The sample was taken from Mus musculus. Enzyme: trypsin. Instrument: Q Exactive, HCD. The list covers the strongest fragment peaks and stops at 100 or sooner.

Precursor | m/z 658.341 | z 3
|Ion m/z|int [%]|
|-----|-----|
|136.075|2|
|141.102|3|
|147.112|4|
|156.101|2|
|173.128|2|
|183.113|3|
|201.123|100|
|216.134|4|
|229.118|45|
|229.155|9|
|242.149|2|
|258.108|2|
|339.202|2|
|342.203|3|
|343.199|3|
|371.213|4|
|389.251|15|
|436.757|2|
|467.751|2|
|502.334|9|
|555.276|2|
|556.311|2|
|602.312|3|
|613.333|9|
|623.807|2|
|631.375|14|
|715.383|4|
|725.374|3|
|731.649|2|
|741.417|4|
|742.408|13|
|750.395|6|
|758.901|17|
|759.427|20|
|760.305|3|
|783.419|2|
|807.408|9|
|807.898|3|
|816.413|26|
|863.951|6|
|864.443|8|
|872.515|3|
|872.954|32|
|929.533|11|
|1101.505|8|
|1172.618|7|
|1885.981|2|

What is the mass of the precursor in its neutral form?
1972.001 Da, found by subtracting 1.00728 from the m/z and multiplying the difference by 3.

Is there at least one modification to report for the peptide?
Yep: a diglycine remnant of ubiquitin on K15.

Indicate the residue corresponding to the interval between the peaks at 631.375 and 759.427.
Subtraction gives 128.052, which matches the residue mass of glutamine (Q) (128.059).

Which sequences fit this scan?
DLLDSKENEGLQELK[GG]K
Confidence in the match: 0.98

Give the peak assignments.
147.112 = y1, 389.251 = y2, 502.334 = y3, 631.375 = y4, 759.427 = y5, 872.515 = y6, 436.757 = y6(2+), 929.533 = y7, 1172.618 = y9, 715.383 = y11(2+), 758.901 = y12(2+), 816.413 = y13(2+), 872.954 = y14(2+), 229.118 = b2, 342.203 = b3, 1101.505 = b10, 741.417 = y5-H2O, 742.408 = y5-NH3, 371.213 = y5-H2O(2+), 750.395 = y12-NH3(2+), 807.408 = y13-H2O(2+), 807.898 = y13-NH3(2+), 863.951 = y14-H2O(2+), 864.443 = y14-NH3(2+), 201.123 = a2, 216.134 = internal-SK, 242.149 = internal-LQ, 258.108 = internal-QE, 613.333 = internal-QELK[GG]

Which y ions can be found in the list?
y1, y2, y3, y4, y5, y6, y7, y9, y11, y12, y13 and y14.

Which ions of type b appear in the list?
b2, b3 and b10.

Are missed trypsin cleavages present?
1 missed: after K6.

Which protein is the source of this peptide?
Tripartite motif-containing 30C (Trim30c, D3YVI9), residues 192 to 207.